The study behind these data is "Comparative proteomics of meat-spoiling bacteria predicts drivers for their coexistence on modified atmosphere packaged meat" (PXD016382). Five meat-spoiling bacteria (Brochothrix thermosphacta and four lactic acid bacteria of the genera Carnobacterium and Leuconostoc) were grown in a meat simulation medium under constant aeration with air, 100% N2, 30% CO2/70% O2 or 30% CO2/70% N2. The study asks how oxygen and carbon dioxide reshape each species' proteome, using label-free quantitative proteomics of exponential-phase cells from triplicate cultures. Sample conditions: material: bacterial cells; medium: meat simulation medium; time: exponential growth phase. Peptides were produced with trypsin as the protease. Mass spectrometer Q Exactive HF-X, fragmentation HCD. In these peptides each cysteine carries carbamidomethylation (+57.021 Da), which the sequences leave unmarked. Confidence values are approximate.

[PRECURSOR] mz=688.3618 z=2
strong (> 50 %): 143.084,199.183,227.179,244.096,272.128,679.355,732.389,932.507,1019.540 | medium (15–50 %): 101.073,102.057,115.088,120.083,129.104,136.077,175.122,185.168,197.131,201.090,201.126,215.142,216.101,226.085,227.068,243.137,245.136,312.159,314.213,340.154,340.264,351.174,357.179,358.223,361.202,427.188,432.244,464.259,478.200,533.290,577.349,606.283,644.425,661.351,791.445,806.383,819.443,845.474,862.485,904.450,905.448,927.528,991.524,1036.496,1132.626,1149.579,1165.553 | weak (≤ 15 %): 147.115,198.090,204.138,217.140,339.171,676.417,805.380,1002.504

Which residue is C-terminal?
Arginine (R).

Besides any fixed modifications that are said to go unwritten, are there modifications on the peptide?
No, none.

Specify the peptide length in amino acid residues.
Peptide length = 12 residues.

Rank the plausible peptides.
* QDISSLAQTAWR [very strong]

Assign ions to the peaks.
101.073: a1, 175.122: y1, 201.126: IS internal, 216.101: a2, 226.085: b2-H2O, 227.068: b2-NH3, 244.096: b2, 339.171: b3-H2O, 340.154: b3-NH3, 357.179: b3, 361.202: y2, 427.188: b4-NH3, 432.244: y3, 533.290: y4, 661.351: y5, 679.355: prec-H2O(2+), 732.389: y6, 845.474: y7, 932.507: y8, 1019.540: y9, 1132.626: y10
Probably mixed in: AAEIEADVILM[Oxidation]GK, charge 2, m/z 688.37; its peaks: 143.084: b2, 147.115: y1, 204.138: y2, 272.128: b3, 351.174: y3, 464.259: y4, 577.349: y5, 676.417: y6, 791.445: y7, 862.485: y8, 991.524: y9